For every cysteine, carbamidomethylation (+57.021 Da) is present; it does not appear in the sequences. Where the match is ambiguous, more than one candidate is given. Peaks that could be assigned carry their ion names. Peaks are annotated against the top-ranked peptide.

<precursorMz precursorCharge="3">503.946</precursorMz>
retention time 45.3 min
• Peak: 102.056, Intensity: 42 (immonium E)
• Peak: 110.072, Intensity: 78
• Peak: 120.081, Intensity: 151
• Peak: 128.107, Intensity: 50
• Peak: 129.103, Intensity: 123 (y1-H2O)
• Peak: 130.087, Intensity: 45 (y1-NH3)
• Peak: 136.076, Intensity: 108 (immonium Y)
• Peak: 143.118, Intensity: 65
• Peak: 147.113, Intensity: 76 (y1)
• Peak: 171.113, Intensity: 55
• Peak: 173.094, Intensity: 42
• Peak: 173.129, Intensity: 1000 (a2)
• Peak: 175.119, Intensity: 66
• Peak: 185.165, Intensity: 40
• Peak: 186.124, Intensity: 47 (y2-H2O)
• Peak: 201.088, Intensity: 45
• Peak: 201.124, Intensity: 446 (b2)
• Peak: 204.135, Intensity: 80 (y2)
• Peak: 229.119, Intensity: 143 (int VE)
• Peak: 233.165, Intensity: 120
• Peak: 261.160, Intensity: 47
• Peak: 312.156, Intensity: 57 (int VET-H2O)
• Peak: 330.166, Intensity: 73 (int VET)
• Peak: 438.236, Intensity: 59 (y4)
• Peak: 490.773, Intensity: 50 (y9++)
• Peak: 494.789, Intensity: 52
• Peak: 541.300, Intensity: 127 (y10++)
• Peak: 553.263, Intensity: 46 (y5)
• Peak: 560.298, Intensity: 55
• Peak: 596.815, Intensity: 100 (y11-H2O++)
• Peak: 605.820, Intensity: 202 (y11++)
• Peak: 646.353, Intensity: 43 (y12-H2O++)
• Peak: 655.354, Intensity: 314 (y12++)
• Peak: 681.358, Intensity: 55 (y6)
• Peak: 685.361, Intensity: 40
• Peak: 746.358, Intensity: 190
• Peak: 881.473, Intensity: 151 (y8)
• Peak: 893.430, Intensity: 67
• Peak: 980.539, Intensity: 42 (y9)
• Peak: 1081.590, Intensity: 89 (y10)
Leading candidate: SLVETVSLKDYAGK
Probability correct: 99%
Lower-ranked matches: -
Modifications: none | Formula: C67H112N16O23 | Matched intensity: 75% | Cleavages seen: 10 of 13 | From protein: Thiol peroxidase (tpx, A0ABT6TDM3) | Observed mass: 1508.816 Da

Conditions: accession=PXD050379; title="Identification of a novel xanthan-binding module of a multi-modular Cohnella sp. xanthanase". The sample was taken from Cohnella sp. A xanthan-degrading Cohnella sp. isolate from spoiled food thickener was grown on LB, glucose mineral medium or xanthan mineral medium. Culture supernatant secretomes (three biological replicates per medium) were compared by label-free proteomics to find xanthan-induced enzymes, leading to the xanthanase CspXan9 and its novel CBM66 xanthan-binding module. Conditions of this sample: strain: 56 VKM B-36720; genome: JAZDQE000000000; material: culture supernatant (secretome); extract: in-gel tryptic digest. The sample was digested using trypsin. Tandem mass spectra were obtained on Q Exactive HF by means of HCD fragmentation.